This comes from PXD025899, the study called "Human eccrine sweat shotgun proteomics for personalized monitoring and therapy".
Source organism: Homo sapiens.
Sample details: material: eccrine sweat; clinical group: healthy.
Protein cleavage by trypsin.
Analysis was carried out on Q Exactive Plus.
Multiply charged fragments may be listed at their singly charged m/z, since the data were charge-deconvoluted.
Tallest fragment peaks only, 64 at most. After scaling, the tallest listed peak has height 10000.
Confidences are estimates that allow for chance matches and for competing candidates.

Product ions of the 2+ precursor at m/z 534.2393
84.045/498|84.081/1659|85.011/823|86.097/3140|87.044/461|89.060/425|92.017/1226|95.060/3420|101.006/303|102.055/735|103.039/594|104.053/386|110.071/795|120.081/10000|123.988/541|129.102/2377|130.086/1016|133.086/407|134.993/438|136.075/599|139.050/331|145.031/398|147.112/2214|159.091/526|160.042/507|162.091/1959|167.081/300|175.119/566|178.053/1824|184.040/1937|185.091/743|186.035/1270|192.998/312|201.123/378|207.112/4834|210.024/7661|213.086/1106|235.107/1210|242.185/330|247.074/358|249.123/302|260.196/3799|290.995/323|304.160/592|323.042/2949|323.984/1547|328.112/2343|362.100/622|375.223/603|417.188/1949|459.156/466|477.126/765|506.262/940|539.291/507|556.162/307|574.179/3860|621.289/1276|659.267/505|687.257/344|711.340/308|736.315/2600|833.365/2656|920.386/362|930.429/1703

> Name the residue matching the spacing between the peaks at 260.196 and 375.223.
The separation is 115.027, consistent with aspartate (D) at residue mass 115.027.

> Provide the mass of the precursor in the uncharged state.
Subtract 1.00728 from the m/z and multiply the result by 2: 1066.464 Da.

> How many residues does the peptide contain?
9 amino acid residues.

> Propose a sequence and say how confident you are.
{"FSPDDMDLK": "99%"}

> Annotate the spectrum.
- immonium K-NH3, 84.08
- immonium L/I, 86.10
- immonium M, 104.05
- immonium F, 120.08
- y1-H2O, 129.10
- y1-NH3, 130.09
- y1, 147.11
- int(SP-H2O), 167.08
- int(SP), 185.09
- a2, 207.11
- int(PD), 213.09
- b2, 235.11
- y2-H2O, 242.19
- int(DM), 247.07
- y2, 260.20
- int(PDD), 328.11
- int(DDM), 362.10
- y3, 375.22
- y7++, 417.19
- int(PDDM), 459.16
- int(DDMD), 477.13
- y4, 506.26
- int(PDDMD), 574.18
- y5, 621.29
- y6, 736.32
- y7, 833.37

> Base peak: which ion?
The ion immonium F gives the peak at m/z 120.081; it corresponds to the immonium ion of phenylalanine.

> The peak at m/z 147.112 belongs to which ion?
The ion y1 accounts for m/z 147.112: the last residue (K), charge 1+.

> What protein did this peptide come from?
V-set and immunoglobulin domain-containing protein 10-like (VSIG10L, Q86VR7), residues 163 to 171.

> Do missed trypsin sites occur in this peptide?
No.